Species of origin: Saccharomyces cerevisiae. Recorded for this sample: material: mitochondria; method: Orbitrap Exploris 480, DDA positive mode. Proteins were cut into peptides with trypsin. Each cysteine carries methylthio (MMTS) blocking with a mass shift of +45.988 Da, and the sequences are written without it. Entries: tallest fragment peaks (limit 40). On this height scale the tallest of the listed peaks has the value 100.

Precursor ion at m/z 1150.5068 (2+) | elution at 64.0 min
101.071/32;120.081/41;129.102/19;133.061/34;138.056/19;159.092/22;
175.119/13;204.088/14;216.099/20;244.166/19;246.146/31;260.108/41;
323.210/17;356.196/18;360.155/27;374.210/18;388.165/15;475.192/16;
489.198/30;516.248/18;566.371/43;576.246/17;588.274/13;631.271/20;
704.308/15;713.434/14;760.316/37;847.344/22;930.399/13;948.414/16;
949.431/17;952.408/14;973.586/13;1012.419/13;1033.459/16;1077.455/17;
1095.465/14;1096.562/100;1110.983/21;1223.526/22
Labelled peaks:
m/z 133.061: y1 +N
m/z 246.146: y2 +L
m/z 374.210: y3 +Q
m/z 949.431: y8
m/z 516.248: b5
m/z 631.271: b6 +D
m/z 760.316: b7 +E
m/z 847.344: b8 +S
m/z 1095.465: b10 +TF
m/z 1223.526: b11 +Q
m/z 356.196: y3-H2O
m/z 930.399: b9-H2O
m/z 1077.455: b10-H2O
m/z 129.102: a2
m/z 360.155: int DPF
m/z 388.165: int QMQ
m/z 489.198: int PFDE
m/z 101.071: imm(Q)
m/z 120.081: imm(F)
Top candidate: VGDPFDESTFQGAQTSQMQLN
How sure: 99%
Mods: none
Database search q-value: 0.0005
Protein: Potassium-activated aldehyde dehydrogenase, mitochondrial (ALD4, P46367)
Location: 353-373
Taxon: Saccharomyces cerevisiae
Observed mass: 2298.999 Da
Peptide ends: one end was not made by the enzyme